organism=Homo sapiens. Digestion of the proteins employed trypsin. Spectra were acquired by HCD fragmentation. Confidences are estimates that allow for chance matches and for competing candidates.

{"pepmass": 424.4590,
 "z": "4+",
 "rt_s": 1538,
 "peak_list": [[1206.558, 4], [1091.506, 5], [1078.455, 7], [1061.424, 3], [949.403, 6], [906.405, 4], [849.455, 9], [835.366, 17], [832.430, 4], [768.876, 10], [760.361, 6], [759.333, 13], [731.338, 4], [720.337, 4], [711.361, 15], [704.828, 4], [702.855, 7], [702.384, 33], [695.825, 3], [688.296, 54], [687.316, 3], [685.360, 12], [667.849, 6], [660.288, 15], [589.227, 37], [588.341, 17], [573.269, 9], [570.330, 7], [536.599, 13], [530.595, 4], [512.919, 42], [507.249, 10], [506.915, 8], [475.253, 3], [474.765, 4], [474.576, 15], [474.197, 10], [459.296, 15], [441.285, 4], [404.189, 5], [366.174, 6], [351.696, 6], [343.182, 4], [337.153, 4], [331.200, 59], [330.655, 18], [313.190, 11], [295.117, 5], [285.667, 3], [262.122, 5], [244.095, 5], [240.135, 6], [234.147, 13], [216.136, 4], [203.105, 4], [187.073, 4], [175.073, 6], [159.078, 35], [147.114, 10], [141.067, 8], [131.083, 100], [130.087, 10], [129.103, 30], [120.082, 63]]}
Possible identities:
#1 SADSDRDVFNEKPSK: 99%
Chemical formula: C70H111N21O28
Mass error: +9.5 ppm
Share of listed intensity explained: 69%
Measured neutral mass: 1693.807 Da
Order not shown by the fragments: D5-D7
Fragment matches: 120.082 -> imm(F) | 129.103 -> y1-H2O | 130.087 -> y1-NH3 | 131.083 -> a2 | 141.067 -> b2-H2O | 147.114 -> y1 | 159.078 -> b2 | 187.073 -> internal-AD | 216.136 -> y2-H2O | 234.147 -> y2 | 244.095 -> internal-NE | 262.122 -> internal-FN | 285.667 -> y5-H2O++ | 313.190 -> y3-H2O | 331.200 -> y3 | 343.182 -> y6-NH3++ | 351.696 -> y6++ | 441.285 -> y4-H2O | 459.296 -> y4 | 474.197 -> internal-DSDR | 474.576 -> y12+++ | 474.765 -> y8++ | 512.919 -> y13+++ | 536.599 -> y14+++ | 570.330 -> y5-H2O | 588.341 -> y5 | 667.849 -> y11++ | 685.360 -> y6-NH3 | 702.384 -> y6 | 711.361 -> y12++ | 731.338 -> b13++ | 760.361 -> y13-NH3++ | 768.876 -> y13++ | 832.430 -> y7-NH3 | 849.455 -> y7